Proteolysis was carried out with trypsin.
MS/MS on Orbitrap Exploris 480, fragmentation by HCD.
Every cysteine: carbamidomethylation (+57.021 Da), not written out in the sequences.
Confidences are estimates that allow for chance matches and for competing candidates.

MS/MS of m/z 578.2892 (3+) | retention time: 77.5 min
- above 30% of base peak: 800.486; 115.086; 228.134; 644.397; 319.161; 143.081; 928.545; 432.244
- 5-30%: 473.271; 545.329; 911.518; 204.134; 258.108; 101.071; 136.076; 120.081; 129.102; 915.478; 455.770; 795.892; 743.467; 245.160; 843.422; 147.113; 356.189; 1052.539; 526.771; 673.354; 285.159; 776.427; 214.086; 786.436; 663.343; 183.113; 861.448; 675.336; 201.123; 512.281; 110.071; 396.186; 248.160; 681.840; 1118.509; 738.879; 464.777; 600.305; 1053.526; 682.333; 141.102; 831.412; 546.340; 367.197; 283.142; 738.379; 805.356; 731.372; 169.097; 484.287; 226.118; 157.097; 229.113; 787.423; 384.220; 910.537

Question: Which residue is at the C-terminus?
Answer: K (lysine).

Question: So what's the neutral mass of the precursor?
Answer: 1731.846 Da; that is (m/z − 1.00728) times 3.

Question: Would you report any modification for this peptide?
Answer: Modifications to report: none.

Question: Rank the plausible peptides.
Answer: AADLYFHELAEPQTK
Confidence: firm, 99%

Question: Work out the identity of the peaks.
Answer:
  147.113 y(1) +K
  248.160 y(2) +T
  473.271 y(4) +PQ
  673.354 y(6) +AE
  786.436 y(7) +L
  915.478 y(8) +E
  1052.539 y(9) +H
  526.771 y(9)++
  600.305 y(10)++ +F
  681.840 y(11)++ +Y
  738.379 y(12)++ +L
  795.892 y(13)++ +D
  831.412 y(14)++ +A
  143.081 b(2) +AA
  258.108 b(3) +D
  129.102 y(1)-H2O
  228.134 y(4)-H2O++
  115.086 a(2)
  101.071 immonium Q
  110.071 immonium H
  120.081 immonium F
  136.076 immonium Y
  738.879 y(12)++ 13C

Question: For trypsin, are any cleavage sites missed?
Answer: Missed sites: 0.

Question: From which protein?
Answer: Probable MCP type chemoreceptor (mcpK, Q1MKN5, Rhizobium johnstonii), residues 154 to 168 (shared; other genes: 18).

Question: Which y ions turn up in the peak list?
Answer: y1, y2, y4, y6, y7, y8, y9, y10, y11, y12, y13 and y14.

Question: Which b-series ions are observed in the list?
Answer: b2 and b3.